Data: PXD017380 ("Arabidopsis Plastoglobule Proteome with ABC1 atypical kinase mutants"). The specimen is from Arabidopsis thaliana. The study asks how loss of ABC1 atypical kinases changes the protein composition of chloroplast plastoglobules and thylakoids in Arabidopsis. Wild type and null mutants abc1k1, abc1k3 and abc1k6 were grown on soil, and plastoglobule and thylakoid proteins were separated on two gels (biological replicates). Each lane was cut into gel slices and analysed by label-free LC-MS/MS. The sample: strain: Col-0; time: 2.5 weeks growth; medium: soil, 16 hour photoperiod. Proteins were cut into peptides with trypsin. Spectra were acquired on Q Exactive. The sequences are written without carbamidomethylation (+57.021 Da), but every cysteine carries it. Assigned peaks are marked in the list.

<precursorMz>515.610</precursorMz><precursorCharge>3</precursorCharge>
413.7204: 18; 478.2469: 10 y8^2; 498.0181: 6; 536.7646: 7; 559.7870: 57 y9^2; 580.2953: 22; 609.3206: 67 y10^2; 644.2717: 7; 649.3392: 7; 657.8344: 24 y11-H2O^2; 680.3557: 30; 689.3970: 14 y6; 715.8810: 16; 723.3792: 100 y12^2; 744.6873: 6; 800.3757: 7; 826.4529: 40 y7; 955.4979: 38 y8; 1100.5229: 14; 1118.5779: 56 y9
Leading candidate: VLDVYEHRLGESK (confident, 99%)
PTMs: none | Residues the ladder does not order: L2-D3, R8-K13